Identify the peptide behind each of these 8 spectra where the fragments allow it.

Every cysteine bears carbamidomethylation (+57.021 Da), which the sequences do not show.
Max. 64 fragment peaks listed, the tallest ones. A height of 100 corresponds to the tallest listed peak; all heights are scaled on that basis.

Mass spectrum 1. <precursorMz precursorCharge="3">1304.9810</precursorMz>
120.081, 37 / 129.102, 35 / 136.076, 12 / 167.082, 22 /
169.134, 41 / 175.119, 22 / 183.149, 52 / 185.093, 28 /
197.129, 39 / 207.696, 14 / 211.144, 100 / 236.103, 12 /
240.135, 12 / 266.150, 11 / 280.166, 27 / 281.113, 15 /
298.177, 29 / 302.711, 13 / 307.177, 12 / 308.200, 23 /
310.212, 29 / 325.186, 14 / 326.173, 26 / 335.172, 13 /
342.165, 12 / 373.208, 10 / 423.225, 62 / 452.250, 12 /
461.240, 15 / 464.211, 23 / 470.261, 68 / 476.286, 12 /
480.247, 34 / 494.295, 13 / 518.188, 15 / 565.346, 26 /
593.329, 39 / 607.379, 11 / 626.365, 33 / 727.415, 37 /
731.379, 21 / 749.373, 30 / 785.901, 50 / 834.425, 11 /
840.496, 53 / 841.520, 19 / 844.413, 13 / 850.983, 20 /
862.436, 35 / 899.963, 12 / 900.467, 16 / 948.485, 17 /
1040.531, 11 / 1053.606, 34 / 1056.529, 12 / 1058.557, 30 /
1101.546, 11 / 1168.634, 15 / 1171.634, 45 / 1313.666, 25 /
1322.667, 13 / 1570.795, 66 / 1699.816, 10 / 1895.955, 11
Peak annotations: y3 +PEK (373.208); y4 +P (470.261); y5 +R (626.365); y6 +T (727.415); y7 +L (840.496); y9 +NV (1053.606); y10 +D (1168.634); y14 (1570.795); y14++ (785.901); y15 +E (1699.816); y16++ +V (899.963); y17 +P (1895.955); y17++ (948.485); b2 +IP (211.144); b3 +V (310.212); b5 +PS (494.295); b6 +I (607.379); b10 (1058.557); b11 +L (1171.634); y1-H2O (129.102); y4-H2O (452.250); y25-H3PO4++ (1322.667); b5-H2O (476.286); b10-H2O (1040.531); a2 (183.149); internal PS-H2O (167.082); internal PV-CO (169.134); internal PS (185.093); internal PV (197.129); internal PSI-H2O (280.166); internal PSI (298.177); internal LPP (308.200); internal NLP (325.186); internal PID (326.173); internal PPID (423.225); internal PSIY (461.240); internal PPIDG (480.247); internal PSSMD (518.188); internal PPIDGI (593.329); imm. Y (136.076); y16++ iso1 (900.467)
Candidate sequences:
#1 IPVPSIYSSNLPPIDGISS(+79.97)PVEPSSMDNVLTRPPEK [65%]
#2 IPVPSIYSSNLPPIDGIS(+79.97)SPVEPSSMDNVLTRPPEK [25%]
Too few site-determining ions to place the modification firmly.
Neutral mass: 3911.921 Da

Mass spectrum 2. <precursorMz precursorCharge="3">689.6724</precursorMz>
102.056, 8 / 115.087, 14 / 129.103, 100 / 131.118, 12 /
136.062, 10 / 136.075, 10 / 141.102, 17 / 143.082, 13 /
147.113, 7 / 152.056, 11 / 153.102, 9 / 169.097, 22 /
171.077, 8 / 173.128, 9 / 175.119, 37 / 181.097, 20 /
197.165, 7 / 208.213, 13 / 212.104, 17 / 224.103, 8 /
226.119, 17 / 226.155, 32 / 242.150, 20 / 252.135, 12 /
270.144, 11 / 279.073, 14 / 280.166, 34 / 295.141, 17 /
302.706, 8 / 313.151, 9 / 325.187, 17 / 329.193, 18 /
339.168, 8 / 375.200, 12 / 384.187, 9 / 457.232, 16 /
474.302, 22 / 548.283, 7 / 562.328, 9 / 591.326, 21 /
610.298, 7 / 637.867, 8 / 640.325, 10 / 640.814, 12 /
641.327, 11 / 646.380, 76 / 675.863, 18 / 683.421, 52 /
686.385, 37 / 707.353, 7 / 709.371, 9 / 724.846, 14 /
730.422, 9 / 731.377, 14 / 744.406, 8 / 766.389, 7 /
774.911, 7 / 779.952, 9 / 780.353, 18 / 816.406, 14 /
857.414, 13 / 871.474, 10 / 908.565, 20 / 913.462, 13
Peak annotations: y1 +R (175.119); y6 (683.421); y8 +PK (908.565); y10++ +TN (562.328); y12++ +PA (646.380); b2 +AA (143.082); y12-NH3++ (637.867); y14-H3PO4++ (730.422); y15-H3PO4++ (779.952); b3-H3PO4 (212.104); b4-H3PO4 (313.151); a2 (115.087); internal PAT-H2O (252.135); internal PAT (270.144); internal PATN (384.187)
Candidate sequences:
#1 AAS(+79.97)TVS(+79.97)VPATNPKPSKPVR [80%]
#2 AAST(+79.97)VS(+79.97)VPATNPKPSKPVR [20%]
Too few site-determining ions to place the modification firmly.
Neutral mass: 2065.995 Da

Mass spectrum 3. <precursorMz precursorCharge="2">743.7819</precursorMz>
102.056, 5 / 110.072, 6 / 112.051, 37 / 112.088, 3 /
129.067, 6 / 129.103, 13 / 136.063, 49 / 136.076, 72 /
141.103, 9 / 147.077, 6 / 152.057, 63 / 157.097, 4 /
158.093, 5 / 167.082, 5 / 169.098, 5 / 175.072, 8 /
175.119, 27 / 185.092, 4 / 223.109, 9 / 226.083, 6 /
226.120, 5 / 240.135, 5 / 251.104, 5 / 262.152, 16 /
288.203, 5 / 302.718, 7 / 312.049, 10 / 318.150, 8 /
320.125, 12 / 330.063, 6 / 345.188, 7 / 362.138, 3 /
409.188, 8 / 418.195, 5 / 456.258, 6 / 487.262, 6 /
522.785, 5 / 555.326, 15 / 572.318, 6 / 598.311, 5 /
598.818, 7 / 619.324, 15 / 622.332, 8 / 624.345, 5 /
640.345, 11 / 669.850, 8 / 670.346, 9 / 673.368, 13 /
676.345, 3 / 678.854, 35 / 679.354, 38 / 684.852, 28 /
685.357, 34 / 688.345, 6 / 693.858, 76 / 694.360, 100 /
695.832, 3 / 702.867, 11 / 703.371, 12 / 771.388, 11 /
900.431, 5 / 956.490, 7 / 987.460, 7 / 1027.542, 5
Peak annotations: y1 +R (175.119); y2 +S (262.152); y3 +M(+15.99) (409.188); y5 +PL (619.324); b2 +SS (175.072); y1-NH3 (158.093); y3-CH4SO (345.188); y5-CH4SO (555.326); y6-H3PO4 (688.345); y7-H3PO4++ (418.195); b3-H2O (320.125); a2 (147.077); imm. E (102.056); imm. R-NH3 (112.088); imm. Y (136.076)
Candidate sequences:
#1 SSYSEM(+15.99)S(+79.97)PLM(+15.99)SR [98%]
Mods: oxidation on M6, phosphorylation on S7 and oxidation on M10 | Precursor mass error: -1.6 ppm | Neutral mass: 1485.549 Da | Residues whose order the peaks leave open: Y3-S7, P8-L9

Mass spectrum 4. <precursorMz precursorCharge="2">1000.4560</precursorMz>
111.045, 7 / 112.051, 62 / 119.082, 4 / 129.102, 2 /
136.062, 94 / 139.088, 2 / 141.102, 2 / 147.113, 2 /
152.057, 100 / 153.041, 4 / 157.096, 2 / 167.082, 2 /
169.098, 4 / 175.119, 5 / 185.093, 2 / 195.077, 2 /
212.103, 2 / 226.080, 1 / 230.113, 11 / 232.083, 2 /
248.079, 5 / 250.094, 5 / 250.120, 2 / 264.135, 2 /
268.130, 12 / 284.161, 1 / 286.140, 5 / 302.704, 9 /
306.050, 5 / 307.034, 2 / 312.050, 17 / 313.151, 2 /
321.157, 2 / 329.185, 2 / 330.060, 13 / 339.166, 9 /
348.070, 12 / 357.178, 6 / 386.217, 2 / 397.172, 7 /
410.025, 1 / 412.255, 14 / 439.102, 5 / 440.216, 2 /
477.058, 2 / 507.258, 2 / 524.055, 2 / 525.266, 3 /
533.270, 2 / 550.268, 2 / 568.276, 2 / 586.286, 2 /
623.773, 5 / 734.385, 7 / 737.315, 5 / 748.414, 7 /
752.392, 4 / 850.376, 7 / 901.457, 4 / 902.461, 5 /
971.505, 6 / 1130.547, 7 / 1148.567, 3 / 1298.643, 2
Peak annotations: y1 +K (147.113); y4 +PPA (412.255); y8 (850.376); y12++ (623.773); b2 +TQ (230.113); b6 (586.286); y1-H2O (129.102); y8-H3PO4 (752.392); y12-H3PO4 (1148.567); b2-H2O (212.103); b4-NH3 (397.172); b6-H2O (568.276)
Candidate sequences:
#1 TQPSTAPAPPSDPSSS(+79.97)PPAK [65%]
#2 TQPSTAPAPPSDPSS(+79.97)SPPAK [15%]
#3 TQPSTAPAPPSDPS(+79.97)SSPPAK [10%]
Too few site-determining ions to place the modification firmly.
Neutral mass: 1998.897 Da

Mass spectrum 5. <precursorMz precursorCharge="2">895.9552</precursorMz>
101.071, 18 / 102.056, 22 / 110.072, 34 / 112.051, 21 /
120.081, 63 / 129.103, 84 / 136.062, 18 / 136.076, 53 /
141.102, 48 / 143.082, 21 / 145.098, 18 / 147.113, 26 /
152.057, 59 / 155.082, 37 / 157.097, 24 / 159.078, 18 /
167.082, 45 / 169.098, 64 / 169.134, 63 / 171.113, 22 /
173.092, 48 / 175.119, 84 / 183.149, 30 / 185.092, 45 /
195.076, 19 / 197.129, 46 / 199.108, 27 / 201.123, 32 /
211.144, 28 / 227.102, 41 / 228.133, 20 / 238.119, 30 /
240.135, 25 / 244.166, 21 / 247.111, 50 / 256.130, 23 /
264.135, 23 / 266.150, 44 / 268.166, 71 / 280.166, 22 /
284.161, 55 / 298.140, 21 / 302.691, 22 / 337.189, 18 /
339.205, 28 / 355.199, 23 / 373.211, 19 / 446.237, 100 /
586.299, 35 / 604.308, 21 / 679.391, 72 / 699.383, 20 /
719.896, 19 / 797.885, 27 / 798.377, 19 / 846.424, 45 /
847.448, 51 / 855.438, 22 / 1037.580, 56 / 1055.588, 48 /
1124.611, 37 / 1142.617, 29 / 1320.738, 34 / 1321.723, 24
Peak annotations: y1 +R (175.119); y4 +PSS (446.237); b2 +AT (173.092); b4 +LS (373.211); y6-H3PO4 (586.299); y7-H3PO4 (699.383); y10-H3PO4 (1037.580); y11-H3PO4 (1124.611); y13-H3PO4 (1320.738); b2-H2O (155.082); b3-H2O (268.166); b4-H2O (355.199); a2 (145.098); internal SPV-H2O (266.150); internal SPV (284.161); internal PIQ (339.205); imm. Q (101.071)
Candidate sequences:
#1 ATLSPVSPIQIAS(+79.97)PSSR [90%]
#2 ATLSPVS(+79.97)PIQIASPSSR [5%]
Too few site-determining ions to place the modification firmly.
Mods: phosphorylation on S13 | Precursor mass error: -0.9 ppm | Neutral mass: 1789.896 Da | Residues whose order the peaks leave open: A1-T2, L3-S4, P5-S13, P14-S16

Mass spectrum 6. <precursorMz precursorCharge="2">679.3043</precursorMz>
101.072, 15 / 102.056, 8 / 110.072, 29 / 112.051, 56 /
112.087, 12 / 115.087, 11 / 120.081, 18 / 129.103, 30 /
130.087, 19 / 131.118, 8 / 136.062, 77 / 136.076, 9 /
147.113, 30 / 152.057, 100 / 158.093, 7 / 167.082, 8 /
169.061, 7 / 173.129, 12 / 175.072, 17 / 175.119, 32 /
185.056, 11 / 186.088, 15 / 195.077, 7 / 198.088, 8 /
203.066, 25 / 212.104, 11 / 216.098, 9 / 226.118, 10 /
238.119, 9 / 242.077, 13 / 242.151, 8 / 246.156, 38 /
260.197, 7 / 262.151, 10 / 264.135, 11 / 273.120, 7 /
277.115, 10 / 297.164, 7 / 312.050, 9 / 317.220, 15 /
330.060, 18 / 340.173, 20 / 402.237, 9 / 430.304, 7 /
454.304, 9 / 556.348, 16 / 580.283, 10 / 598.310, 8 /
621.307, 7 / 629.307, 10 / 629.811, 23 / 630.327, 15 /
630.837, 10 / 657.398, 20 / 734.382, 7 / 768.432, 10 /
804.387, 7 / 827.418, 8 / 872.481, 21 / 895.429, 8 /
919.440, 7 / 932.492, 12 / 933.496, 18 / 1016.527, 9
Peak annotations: y1 +K (147.113); y2 +L (260.197); y3 +G (317.220); y4 +L (430.304); b2 +DS (203.066); y1-H2O (129.103); y1-NH3 (130.087); y5-NH3 (580.283); y6-H3PO4 (556.348); y7-H3PO4 (657.398); y9-H3PO4 (872.481); b2-H2O (185.056); b3-H2O (242.077); a2 (175.072); internal SGQ (273.120); imm. Q (101.072)
Candidate sequences:
#1 DSGQSQTGS(+79.97)LGLK [80%]
#2 DSGQSQT(+79.97)GSLGLK [15%]
Too few site-determining ions to place the modification firmly.
Neutral mass: 1356.594 Da

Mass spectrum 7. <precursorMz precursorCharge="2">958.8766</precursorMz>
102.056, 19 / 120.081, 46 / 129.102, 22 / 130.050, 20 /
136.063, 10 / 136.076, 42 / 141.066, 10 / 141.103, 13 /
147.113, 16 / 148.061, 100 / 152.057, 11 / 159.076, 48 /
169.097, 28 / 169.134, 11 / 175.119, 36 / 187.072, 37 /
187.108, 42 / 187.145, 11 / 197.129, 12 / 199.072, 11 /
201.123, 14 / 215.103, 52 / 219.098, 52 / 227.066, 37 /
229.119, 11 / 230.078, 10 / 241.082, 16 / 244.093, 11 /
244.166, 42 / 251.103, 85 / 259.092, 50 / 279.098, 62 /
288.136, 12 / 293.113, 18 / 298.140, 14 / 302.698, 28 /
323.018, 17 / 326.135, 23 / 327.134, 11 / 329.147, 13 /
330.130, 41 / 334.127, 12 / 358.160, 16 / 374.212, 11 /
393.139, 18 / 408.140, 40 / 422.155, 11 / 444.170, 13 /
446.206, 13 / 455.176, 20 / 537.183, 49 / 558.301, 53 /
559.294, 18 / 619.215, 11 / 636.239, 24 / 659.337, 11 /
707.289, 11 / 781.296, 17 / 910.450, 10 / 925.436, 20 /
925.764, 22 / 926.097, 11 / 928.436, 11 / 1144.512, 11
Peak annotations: y1 +R (175.119); y3 +AQ (374.212); y5 +PS (558.301); b2 +TG (159.076); b2-H2O (141.066); b3-H2O (288.136); b5-H3PO4 (446.206); b6-H3PO4 (559.294); imm. E (102.056); imm. F (120.081)
Candidate sequences:
#1 TGFGT(+79.97)LSEMS(+79.97)TSPSAQR [20%]
#2 TGFGT(+79.97)LSEMSTS(+79.97)PSAQR [15%]
#3 TGFGTLSEMS(+79.97)TS(+79.97)PSAQR [10%]
#4 TGFGTLS(+79.97)EMSTS(+79.97)PSAQR [10%]
#5 none of these [45%]
Too few site-determining ions to place the modification firmly.
Neutral mass: 1915.739 Da

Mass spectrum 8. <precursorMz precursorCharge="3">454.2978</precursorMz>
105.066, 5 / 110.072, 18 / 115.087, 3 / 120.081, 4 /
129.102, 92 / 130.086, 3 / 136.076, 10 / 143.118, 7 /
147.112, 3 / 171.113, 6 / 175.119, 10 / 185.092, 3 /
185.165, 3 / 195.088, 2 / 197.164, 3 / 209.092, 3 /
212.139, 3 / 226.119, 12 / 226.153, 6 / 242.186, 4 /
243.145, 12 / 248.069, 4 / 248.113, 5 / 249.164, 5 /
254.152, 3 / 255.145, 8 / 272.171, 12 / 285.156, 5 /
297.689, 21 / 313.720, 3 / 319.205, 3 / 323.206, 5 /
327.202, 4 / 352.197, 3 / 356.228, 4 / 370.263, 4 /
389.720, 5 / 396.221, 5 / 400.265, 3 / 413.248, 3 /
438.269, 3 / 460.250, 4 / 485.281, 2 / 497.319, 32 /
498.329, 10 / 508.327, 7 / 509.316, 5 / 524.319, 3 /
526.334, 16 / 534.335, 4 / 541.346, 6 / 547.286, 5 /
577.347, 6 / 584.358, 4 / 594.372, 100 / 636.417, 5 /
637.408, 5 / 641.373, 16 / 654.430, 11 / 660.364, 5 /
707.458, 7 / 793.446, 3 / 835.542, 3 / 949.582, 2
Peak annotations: y1 +R (175.119); y2 +P (272.171); y3 +K (400.265); y4 +P (497.319); y4++ (249.164); y5 +P (594.372); y5++ (297.689); y6 +I (707.458); y7 +K (835.542); b2 +IK (242.186); b5 +GIN (526.334); b6 +K (654.430); y2-NH3 (255.145); y5-NH3 (577.347); b5-H2O (508.327); b6-H2O (636.417); b6-NH3 (637.408); b6-NH3++ (319.205); internal GI-CO (143.118); internal GI (171.113); internal PK (226.153); internal NK (243.145); internal GIN (285.156); internal PPK (323.206); internal INK (356.228); internal KGIN (413.248)
Candidate sequences:
#1 IKGINKIPPKPR [98%]
Mods: none | Precursor mass error: +0.1 ppm | Neutral mass: 1359.872 Da | Residues whose order the peaks leave open: I1-K2, G3-N5

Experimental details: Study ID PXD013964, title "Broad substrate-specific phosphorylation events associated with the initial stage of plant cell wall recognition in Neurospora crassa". The sample derives from Neurospora crassa. Digestion protease: trypsin. Analysis was carried out on Q Exactive.